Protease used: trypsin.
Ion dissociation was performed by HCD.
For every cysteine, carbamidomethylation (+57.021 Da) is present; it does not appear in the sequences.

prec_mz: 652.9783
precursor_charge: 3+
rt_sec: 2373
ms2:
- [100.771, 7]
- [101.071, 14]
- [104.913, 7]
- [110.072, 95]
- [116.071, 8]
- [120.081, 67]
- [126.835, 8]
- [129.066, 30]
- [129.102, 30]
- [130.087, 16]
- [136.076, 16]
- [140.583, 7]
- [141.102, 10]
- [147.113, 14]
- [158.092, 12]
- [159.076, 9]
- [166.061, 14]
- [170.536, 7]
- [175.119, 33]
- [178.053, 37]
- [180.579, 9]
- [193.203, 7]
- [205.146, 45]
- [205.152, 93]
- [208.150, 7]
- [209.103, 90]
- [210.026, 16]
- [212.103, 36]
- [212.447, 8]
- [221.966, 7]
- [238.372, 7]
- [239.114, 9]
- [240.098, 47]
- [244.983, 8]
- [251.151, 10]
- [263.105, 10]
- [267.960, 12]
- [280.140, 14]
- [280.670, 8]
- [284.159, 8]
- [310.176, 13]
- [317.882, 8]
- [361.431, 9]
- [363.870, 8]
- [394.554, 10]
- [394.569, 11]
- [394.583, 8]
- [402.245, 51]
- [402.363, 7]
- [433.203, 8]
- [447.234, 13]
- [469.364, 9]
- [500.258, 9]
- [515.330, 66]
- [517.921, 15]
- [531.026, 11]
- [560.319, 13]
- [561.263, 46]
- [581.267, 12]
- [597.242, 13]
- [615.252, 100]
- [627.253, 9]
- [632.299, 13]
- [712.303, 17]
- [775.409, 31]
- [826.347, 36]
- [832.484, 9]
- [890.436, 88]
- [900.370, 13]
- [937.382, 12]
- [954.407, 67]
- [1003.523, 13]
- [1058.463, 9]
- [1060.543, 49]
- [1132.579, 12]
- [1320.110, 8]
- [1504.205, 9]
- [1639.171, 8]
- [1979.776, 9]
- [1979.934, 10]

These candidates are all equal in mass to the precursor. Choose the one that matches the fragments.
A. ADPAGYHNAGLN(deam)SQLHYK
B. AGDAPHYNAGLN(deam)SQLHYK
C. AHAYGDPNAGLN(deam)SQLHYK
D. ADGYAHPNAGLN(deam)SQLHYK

Candidate C: AHAYGDPNAGLN(deam)SQLHYK. Count the b and y ions that match: 11 for A, 12 for B, 14 for C and 12 for D.

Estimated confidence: probable
Matched peaks:
147.113	y1
310.176	y2
447.234	y3
560.319	y4
775.409	y6
890.436	y7
1003.523	y8
1060.543	y9
209.103	b2
280.140	b3
615.252	b6
712.303	b7
826.347	b8
954.407	b10
129.102	y1-H2O
130.087	y1-NH3
597.242	b6-H2O
937.382	b10-NH3
129.066	internal AG
212.103	internal PN
251.151	internal LH
101.071	Imm-Q
110.072	Imm-H
136.076	Imm-Y